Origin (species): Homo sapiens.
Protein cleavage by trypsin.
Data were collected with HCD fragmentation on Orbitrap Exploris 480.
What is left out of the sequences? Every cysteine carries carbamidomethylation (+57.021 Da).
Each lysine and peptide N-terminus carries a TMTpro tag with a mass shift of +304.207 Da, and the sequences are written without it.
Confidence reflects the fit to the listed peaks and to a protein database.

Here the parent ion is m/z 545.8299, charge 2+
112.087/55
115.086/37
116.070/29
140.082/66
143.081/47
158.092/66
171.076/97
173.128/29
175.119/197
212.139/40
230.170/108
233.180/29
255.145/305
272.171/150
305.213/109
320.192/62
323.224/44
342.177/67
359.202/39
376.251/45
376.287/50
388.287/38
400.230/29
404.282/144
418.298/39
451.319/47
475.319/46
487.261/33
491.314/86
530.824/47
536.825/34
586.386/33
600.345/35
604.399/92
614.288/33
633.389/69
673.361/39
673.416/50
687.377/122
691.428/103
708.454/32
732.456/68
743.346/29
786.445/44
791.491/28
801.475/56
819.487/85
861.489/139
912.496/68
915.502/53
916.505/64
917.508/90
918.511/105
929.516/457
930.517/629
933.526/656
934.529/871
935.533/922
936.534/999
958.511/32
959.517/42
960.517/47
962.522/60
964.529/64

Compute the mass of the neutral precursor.
Computed: 1089.645 Da. Method: (m/z − 1.00728) × 2.

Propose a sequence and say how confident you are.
{"VSLSQPR": "99%"}

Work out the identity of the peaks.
{"immonium R-NH3": 112.087, "y1-NH3": 158.092, "y1": 175.119, "y2-NH3": 255.145, "y2": 272.171, "tag ion": 305.213, "a1": 376.287, "y3": 400.230, "b1": 404.282, "y4": 487.261, "b2": 491.314, "p-H2O++": 536.825, "b3-H2O": 586.386, "y5": 600.345, "b3": 604.399, "b4-H2O": 673.416, "y6": 687.377, "b4": 691.428, "a5": 791.491, "b5-H2O": 801.475, "b5": 819.487}